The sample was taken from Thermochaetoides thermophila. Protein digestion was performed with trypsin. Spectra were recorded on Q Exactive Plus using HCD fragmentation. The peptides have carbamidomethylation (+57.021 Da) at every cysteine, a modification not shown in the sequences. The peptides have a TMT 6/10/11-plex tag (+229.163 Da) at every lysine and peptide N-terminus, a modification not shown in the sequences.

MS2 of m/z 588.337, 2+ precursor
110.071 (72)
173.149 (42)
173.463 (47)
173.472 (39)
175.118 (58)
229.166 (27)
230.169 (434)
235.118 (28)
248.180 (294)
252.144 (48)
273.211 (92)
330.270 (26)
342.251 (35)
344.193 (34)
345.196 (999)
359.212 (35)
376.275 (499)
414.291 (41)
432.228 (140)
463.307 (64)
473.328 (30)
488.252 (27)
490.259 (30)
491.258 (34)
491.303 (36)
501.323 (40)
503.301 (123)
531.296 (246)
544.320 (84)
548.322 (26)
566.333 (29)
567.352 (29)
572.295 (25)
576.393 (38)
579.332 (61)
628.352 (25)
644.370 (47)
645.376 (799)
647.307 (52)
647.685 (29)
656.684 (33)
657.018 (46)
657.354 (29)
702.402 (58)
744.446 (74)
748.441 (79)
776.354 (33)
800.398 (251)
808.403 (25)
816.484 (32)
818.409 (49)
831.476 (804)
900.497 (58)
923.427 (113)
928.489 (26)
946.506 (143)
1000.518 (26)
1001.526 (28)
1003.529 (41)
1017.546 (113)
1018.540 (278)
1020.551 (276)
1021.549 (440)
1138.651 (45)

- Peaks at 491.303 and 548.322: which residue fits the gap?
  Delta = 57.019; match: glycine (G) (residue mass 57.021).

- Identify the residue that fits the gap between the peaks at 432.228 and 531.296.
  For a gap of 99.068, the match is valine (V), with residue mass 99.068.

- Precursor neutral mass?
  1174.659 Da, calculated as (m/z − 1.00728) × 2.

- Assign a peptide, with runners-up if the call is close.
  N(+0.98)SVPGDK, secure, 99%

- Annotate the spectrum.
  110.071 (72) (unassigned)
173.149 (42) (unassigned)
173.463 (47) (unassigned)
173.472 (39) (unassigned)
175.118 (58) (unassigned)
229.166 (27) (unassigned)
230.169 (434) (tag ion)
235.118 (28) (unassigned)
248.180 (294) (unassigned)
252.144 (48) (unassigned)
273.211 (92) (unassigned)
330.270 (26) (unassigned)
342.251 (35) (unassigned)
344.193 (34) (unassigned)
345.196 (999) (b1)
359.212 (35) (unassigned)
376.275 (499) (y1)
414.291 (41) (unassigned)
432.228 (140) (b2)
463.307 (64) (unassigned)
473.328 (30) (unassigned)
488.252 (27) (unassigned)
490.259 (30) (unassigned)
491.258 (34) (unassigned)
491.303 (36) (y2)
501.323 (40) (unassigned)
503.301 (123) (a3)
531.296 (246) (b3)
544.320 (84) (unassigned)
548.322 (26) (y3)
566.333 (29) (unassigned)
567.352 (29) (unassigned)
572.295 (25) (unassigned)
576.393 (38) (unassigned)
579.332 (61) (precursor-H2O++)
628.352 (25) (b4)
644.370 (47) (unassigned)
645.376 (799) (y4)
647.307 (52) (unassigned)
647.685 (29) (unassigned)
656.684 (33) (unassigned)
657.018 (46) (unassigned)
657.354 (29) (unassigned)
702.402 (58) (unassigned)
744.446 (74) (y5)
748.441 (79) (unassigned)
776.354 (33) (unassigned)
800.398 (251) (b6)
808.403 (25) (unassigned)
816.484 (32) (unassigned)
818.409 (49) (unassigned)
831.476 (804) (y6)
900.497 (58) (unassigned)
923.427 (113) (unassigned)
928.489 (26) (unassigned)
946.506 (143) (unassigned)
1000.518 (26) (unassigned)
1001.526 (28) (unassigned)
1003.529 (41) (unassigned)
1017.546 (113) (unassigned)
1018.540 (278) (unassigned)
1020.551 (276) (unassigned)
1021.549 (440) (unassigned)
1138.651 (45) (unassigned)

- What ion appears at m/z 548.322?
  The ion at m/z 548.322 is y3, corresponding to the last 3 residues (GDK), charge 1+.

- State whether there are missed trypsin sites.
  None.

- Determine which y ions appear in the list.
  y1, y2, y3, y4, y5 and y6.